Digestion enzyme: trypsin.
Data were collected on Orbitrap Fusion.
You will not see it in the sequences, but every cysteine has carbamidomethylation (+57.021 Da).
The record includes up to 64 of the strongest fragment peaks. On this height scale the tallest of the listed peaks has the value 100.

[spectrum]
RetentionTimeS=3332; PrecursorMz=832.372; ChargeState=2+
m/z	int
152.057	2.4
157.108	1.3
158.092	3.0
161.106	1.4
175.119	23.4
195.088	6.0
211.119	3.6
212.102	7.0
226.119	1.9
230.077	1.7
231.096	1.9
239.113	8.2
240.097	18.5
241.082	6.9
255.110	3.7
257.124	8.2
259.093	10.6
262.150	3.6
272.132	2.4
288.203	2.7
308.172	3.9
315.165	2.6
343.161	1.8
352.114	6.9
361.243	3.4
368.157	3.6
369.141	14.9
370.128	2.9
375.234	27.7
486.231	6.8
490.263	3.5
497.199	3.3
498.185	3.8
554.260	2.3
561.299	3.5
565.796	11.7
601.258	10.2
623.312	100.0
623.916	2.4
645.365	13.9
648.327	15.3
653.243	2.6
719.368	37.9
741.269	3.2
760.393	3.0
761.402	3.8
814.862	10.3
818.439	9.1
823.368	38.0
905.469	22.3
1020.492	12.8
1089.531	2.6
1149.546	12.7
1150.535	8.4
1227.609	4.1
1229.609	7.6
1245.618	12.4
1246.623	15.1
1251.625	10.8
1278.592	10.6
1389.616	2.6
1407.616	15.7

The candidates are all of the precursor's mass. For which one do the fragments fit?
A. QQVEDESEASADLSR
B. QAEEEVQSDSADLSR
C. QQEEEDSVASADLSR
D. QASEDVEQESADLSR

QQEEEDSVASADLSR, choice C. Count of matched b and y ions: 9 for A, 6 for B, 14 for C and 6 for D.

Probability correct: 99%
Ion assignments:
y1-H2O	157.108
y1-NH3	158.092
y1	175.119
internal EE-CO	231.096
b2-H2O	239.113
b2-NH3	240.097
internal EE-H2O	241.082
b2	257.124
internal EE	259.093
y2	262.150
b3-H2O	368.157
b3-NH3	369.141
y3	375.234
y4	490.263
b4-H2O	497.199
b4-NH3	498.185
y5	561.299
y6	648.327
y7	719.368
b6-H2O	741.269
y8	818.439
precursor-H2O++	823.368
y9	905.469
y10	1020.492
y11	1149.546
y12	1278.592
y13-H2O	1389.616
y13	1407.616